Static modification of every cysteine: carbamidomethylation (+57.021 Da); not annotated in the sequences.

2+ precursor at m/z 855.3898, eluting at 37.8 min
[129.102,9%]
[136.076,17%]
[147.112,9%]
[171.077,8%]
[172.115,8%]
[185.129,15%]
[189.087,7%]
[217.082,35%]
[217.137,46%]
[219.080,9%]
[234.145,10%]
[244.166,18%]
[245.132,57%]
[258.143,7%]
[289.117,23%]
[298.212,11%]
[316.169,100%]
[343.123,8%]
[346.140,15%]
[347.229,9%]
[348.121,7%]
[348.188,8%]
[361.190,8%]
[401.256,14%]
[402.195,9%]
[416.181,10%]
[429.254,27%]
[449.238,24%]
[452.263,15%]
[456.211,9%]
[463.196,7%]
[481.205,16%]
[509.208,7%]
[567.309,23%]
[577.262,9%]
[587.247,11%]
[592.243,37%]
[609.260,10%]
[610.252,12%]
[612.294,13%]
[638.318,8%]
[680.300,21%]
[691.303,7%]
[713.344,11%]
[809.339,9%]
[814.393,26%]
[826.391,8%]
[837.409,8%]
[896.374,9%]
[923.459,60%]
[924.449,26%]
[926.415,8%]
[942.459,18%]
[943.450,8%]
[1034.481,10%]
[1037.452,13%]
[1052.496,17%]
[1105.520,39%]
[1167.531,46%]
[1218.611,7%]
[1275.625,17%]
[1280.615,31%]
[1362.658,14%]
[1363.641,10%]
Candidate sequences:
1. TDMSGLYQTTYTNSK (confidence 0.99)
Precursor error: +2.1 ppm
Intensity explained: 30%
Precursor neutral mass: 1708.765 Da
Fragment assignments:
- 129.102: y_1-H2O
- 136.076: immonium Y
- 147.112: y_1
- 189.087: a_2
- 217.082: b_2
- 234.145: y_2
- 258.143: SGL internal
- 348.121: b_3
- 348.188: y_3
- 449.238: y_4
- 587.247: b_6-H2O
- 612.294: y_5
- 638.318: y_11(2+)
- 713.344: y_6
- 814.393: y_7
- 896.374: b_8
- 924.449: y_8-H2O
- 942.459: y_8
- 1105.520: y_9
- 1218.611: y_10
- 1275.625: y_11
- 1362.658: y_12
Further peaks fit a co-eluting peptide: MLALIDEPSTGEHAPK (2+), giving y_2 244.166, b_2 245.132, b_3 316.169, b_4 429.254, y_4 452.263, y_9 923.459, y_10 1052.496, y_11 1167.531, y_12 1280.615

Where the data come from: Protein cleavage by trypsin. MS2 fragmentation method: HCD.